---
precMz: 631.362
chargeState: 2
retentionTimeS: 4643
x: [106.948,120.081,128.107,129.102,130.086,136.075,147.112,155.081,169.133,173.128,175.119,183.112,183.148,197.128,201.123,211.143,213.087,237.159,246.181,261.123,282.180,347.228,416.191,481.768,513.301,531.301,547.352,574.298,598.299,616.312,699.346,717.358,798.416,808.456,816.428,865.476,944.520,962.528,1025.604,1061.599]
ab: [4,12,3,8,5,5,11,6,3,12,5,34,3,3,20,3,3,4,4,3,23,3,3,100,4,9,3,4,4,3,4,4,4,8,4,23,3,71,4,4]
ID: VTVPGGGFSLTVK - 99%
Modified residues: none | Elemental formula: C58H96N14O17 | Calculated monoisotopic mass: 1260.7078 Da | Intensity explained: 84% | Bond coverage: 7 of 12 | From protein: Exocyst component Exo84 C-terminal domain-containing protein (AXG93_2997s1250, A0A176VRM7) | Protein's organism: Marchantia polymorpha | Measured neutral mass: 1260.709 Da
Fragment matches:
  147.11 y1 +K
  246.18 y2 +V
  347.23 y3 +T
  808.46 y8
  865.48 y9 +G
  962.53 y10 +P
  481.77 y10 2+
  1061.60 y11 +V
  531.30 y11 2+
  201.12 b2 +VT
  129.10 y1-H2O
  130.09 y1-NH3
  944.52 y10-H2O
  183.11 b2-H2O
  282.18 b3-H2O
  173.13 a2
  155.08 int PG
  169.13 int VP-CO
  197.13 int VP
  416.19 int PGGGF
  120.08 immonium F

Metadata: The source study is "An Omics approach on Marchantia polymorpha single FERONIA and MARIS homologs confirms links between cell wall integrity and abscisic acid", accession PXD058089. The origin of the sample is Marchantia polymorpha. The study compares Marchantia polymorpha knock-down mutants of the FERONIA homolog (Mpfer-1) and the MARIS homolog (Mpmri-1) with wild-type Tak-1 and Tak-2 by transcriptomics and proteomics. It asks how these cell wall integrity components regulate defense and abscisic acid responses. Sample conditions: run type: fraction series; material: thallus with rhizoids; pooled conditions: Tak-1, Tak-2, Mpfer-1, Mpmri-1; extract: strong cation exchange fractionation; fraction: SCX fraction 7. Digestion: trypsin. Instrument: Q Exactive Plus (fragmentation by HCD).